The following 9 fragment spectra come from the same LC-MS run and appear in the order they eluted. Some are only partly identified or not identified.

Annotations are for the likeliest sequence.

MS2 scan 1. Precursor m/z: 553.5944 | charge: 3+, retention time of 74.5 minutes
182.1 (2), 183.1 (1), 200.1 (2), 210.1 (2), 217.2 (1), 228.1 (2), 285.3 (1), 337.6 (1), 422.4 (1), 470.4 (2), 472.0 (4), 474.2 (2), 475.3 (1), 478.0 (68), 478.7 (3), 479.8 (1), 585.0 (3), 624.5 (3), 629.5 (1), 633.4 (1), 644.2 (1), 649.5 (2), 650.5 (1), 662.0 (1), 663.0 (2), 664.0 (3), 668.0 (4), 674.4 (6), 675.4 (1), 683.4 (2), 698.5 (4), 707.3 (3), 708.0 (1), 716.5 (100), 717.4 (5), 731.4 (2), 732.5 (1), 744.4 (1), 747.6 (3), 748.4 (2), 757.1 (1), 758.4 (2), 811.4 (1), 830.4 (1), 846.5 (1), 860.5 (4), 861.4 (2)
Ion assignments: 210.1 b(2)-H2O | 478.0 y(12)+++ | 624.5 y(10)++ | 668.0 y(11)++ | 674.4 y(6) | 675.4 y(6) iso1 | 698.5 b(12)-H2O++ | 716.5 y(12)++
Candidate: QVPSC[Carbamidomethyl]EFHPMEAVK
Assignment confidence: good, 95%
Next best: none found

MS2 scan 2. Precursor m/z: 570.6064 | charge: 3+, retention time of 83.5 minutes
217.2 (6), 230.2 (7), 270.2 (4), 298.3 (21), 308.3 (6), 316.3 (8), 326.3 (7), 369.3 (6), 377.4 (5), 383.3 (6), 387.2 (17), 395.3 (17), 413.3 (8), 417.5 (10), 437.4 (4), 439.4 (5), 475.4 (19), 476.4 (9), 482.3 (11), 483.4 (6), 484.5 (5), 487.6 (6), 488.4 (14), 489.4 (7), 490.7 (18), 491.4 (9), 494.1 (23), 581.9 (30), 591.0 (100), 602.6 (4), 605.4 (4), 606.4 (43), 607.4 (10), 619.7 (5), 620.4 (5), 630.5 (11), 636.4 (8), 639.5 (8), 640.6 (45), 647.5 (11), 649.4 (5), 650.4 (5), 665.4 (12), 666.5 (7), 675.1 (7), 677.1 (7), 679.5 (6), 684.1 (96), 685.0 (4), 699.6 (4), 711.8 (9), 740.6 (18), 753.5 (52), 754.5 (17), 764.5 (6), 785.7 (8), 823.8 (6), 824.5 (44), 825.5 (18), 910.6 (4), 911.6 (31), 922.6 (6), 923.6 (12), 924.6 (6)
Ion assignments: none
Candidate: no confident match

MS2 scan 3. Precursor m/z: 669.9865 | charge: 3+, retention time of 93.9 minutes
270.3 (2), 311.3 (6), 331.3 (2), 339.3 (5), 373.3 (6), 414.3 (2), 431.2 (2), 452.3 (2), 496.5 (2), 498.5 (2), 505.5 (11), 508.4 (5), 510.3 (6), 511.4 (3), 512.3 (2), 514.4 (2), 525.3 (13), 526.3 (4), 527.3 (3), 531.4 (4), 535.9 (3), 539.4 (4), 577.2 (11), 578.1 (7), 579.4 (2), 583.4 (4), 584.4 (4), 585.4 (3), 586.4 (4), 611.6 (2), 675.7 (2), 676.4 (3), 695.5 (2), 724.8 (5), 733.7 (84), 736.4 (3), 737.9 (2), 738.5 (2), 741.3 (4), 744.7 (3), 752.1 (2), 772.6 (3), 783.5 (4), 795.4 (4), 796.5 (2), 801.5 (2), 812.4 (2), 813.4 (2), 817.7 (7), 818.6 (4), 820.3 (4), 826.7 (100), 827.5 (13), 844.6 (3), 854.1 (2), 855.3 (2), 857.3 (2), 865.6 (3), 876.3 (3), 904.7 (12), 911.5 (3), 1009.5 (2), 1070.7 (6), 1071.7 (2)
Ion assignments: none
Candidate: unassigned

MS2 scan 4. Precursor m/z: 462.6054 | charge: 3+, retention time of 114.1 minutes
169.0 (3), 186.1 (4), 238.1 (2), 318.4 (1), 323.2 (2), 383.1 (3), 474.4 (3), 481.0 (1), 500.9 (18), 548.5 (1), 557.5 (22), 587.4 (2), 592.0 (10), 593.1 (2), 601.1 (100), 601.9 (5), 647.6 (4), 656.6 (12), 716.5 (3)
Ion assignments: none
Candidate: not identified

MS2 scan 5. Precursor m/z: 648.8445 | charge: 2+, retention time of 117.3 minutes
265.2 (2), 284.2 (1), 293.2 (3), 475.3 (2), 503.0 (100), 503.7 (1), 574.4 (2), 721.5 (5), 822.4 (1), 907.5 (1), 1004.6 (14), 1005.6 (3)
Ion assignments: none
Candidate: no confident match

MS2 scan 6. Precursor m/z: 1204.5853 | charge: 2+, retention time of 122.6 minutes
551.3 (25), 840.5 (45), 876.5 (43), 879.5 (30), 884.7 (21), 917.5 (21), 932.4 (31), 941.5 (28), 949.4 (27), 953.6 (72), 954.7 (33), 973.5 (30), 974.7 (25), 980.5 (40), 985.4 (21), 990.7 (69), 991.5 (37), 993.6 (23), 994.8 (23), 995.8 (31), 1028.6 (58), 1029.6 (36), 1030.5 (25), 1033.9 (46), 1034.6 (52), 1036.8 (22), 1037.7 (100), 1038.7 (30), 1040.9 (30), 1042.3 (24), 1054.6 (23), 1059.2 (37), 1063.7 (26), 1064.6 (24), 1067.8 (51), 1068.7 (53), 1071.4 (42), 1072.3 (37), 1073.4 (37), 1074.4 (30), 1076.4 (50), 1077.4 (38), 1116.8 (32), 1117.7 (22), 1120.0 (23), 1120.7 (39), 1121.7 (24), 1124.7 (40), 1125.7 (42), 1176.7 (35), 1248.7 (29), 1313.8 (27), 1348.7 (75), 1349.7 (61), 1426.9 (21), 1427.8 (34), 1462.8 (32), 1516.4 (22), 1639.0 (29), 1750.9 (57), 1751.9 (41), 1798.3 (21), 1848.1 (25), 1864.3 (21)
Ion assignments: none
Candidate: no confident match

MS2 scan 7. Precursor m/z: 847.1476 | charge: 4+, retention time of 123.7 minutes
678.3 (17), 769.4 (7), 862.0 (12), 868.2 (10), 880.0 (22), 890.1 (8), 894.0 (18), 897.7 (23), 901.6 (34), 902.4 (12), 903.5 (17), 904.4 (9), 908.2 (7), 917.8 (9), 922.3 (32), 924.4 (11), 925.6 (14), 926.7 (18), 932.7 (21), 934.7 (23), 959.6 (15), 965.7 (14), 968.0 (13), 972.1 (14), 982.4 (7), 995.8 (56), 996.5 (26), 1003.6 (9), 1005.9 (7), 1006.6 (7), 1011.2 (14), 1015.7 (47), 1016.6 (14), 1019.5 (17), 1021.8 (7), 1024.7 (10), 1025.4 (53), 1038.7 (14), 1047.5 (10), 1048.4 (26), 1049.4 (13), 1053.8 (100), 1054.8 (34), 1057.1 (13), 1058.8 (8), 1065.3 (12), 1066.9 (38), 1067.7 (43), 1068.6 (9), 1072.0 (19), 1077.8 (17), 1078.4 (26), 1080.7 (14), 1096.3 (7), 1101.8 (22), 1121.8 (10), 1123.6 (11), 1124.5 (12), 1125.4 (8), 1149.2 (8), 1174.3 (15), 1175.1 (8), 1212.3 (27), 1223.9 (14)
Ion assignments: none
Candidate: none found

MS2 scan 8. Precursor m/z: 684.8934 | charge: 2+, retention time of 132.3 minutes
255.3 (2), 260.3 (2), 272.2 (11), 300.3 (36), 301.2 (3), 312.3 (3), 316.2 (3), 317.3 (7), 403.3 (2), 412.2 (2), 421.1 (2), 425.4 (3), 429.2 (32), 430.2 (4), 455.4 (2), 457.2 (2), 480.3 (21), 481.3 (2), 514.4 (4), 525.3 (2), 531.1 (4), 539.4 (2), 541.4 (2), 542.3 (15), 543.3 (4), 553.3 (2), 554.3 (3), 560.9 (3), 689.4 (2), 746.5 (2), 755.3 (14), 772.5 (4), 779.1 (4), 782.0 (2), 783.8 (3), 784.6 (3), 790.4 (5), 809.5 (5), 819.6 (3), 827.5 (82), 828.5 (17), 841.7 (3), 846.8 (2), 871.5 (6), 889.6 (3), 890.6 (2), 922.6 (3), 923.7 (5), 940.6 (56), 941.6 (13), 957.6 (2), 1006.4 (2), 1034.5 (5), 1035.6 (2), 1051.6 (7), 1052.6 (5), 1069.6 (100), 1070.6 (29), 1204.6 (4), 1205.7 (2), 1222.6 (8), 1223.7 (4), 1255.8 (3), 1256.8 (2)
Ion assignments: none
Candidate: no confident match

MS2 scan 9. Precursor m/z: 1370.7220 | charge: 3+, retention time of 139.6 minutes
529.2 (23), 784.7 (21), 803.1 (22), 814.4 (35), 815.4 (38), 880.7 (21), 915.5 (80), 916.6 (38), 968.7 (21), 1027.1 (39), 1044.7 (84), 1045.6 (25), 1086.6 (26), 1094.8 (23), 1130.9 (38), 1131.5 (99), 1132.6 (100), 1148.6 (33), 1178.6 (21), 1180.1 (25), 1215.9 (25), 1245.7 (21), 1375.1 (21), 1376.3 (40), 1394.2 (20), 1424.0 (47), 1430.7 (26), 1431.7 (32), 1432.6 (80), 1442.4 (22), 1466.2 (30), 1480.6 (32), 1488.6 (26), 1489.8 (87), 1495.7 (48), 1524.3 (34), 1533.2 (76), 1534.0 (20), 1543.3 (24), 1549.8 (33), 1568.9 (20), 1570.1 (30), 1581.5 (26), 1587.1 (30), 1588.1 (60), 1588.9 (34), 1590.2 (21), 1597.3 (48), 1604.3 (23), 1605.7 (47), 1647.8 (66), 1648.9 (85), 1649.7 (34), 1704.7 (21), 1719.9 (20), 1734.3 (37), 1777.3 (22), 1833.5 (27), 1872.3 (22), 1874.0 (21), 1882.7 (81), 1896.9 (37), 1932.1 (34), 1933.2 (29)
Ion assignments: none
Candidate: no confident match

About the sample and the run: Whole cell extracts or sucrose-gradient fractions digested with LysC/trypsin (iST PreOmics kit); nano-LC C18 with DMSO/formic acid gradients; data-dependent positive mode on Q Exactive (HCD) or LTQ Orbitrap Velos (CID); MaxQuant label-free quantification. Experimental condition: organism: Bdellovibrio bacteriovorus; material: cells; extract: sucrose gradient top fraction (soluble cytosolic proteins); method: LTQ Orbitrap Velos, CID, 120 min stepped gradient. Protease for the digest: trypsin. Frag. method: CID. Fragments were measured at unit resolution, so match them within 0.5 m/z.